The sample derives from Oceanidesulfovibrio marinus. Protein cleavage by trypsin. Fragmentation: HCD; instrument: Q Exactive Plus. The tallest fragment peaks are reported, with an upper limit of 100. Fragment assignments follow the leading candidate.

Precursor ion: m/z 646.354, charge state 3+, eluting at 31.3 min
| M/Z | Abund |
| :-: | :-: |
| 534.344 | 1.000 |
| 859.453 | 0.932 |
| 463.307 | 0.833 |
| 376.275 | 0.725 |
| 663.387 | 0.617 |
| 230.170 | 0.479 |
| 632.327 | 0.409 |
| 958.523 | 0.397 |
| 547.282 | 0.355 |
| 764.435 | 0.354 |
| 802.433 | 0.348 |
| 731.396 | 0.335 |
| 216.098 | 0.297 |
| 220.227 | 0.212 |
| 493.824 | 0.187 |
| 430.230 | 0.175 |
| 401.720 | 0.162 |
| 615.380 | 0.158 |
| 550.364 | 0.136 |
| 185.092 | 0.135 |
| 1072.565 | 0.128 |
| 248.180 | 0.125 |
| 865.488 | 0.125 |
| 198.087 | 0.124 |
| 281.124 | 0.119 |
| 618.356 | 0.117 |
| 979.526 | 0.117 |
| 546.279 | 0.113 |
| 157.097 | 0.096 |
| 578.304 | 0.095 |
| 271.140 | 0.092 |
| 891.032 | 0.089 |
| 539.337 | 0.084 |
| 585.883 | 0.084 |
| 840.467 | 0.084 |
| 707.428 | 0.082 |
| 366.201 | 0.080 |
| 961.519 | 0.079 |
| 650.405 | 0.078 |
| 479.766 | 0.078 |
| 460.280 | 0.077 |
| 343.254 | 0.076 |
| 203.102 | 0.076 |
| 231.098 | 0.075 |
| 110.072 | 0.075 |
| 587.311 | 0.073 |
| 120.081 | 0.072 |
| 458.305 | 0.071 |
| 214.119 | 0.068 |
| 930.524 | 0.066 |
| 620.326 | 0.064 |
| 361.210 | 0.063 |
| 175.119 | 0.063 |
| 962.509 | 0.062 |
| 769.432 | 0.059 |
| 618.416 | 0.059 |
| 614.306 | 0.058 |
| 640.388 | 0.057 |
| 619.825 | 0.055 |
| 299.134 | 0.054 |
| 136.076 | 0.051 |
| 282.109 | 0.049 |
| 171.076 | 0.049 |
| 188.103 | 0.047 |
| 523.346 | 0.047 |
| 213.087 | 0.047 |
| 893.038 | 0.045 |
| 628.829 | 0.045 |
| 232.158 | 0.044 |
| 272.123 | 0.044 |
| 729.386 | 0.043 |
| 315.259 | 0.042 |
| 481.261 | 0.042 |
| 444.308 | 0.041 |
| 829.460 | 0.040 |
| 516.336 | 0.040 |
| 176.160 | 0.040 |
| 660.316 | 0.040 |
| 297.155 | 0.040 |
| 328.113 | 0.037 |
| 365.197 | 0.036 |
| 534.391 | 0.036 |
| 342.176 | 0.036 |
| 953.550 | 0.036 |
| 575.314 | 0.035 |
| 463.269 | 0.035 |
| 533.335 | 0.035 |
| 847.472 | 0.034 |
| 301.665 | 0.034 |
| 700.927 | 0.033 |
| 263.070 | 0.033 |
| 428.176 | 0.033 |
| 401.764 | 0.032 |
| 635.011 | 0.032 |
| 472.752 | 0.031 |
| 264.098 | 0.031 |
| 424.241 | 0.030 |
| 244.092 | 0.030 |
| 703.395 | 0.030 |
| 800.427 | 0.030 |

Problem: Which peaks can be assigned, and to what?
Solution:
376.275	y1
463.307	y2
232.158	y2++
534.344	y3
663.387	y4
764.435	y5
865.488	y6
979.526	y7
361.210	b1
460.280	b2
632.327	b4
731.396	b5
802.433	b6
859.453	b7
958.523	b8
1072.565	b9
516.336	y3-H2O
847.472	y6-H2O
424.241	y6-H2O++
961.519	y7-H2O
481.261	y7-H2O++
930.524	a8
157.097	internal VG
185.092	internal TT-H2O
188.103	internal NT-CO
198.087	internal NT-H2O
203.102	internal TT
213.087	internal TE-H2O
214.119	internal VN
216.098	internal NT
231.098	internal TE
271.140	internal GVN
272.123	internal VGD
342.176	internal AGVN
230.170	whole tag

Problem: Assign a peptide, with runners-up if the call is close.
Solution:
1. (tmt)-MVGDVAGVNTTEASK(tmt), firm, 99%

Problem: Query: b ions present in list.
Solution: b1, b2, b4, b5, b6, b7, b8 and b9.

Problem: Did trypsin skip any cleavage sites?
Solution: Missed cleavages: none.

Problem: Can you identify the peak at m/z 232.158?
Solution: The ion y2++ accounts for m/z 232.158: the last 2 residues (SK), charge 2+.